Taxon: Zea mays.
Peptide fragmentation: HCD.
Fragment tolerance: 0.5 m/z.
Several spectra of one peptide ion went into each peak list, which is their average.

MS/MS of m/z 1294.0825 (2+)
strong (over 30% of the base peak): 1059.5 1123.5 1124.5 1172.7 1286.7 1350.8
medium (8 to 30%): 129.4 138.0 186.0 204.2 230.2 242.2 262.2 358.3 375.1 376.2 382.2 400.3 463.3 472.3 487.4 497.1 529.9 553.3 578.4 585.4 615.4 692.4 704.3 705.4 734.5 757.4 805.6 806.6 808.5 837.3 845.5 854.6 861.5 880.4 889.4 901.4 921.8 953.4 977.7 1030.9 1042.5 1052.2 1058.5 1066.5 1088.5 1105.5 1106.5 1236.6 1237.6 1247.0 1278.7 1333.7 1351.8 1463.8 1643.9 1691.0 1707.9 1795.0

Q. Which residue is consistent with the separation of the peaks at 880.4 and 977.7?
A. Observed 97.3, residue mass 97.1, matched to proline (P).

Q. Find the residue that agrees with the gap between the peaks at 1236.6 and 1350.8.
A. A residue mass of 114.0, that of asparagine (N), matches the observed gap of 114.2.

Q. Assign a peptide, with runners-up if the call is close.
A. ASATSSSNSSPFLNIGLM[+15.9949]NNDSNDK
Certainty: confident

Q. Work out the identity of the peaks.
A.
y2	262.2
y3	376.2
y4	463.3
y5	578.4
y6	692.4
y8	953.4
y9	1066.5
y10	1123.5
y11	1236.6
y12	1350.8
y13	1463.8
y15	1707.9
y15++	854.6
y16	1795.0
b3	230.2
b10	880.4
b11	977.7
y3-H2O	358.3
y10-H2O	1105.5
y15-H2O++	845.5
b5-H2O	400.3
b6-H2O	487.4
b14-H2O or y12-NH3	1333.7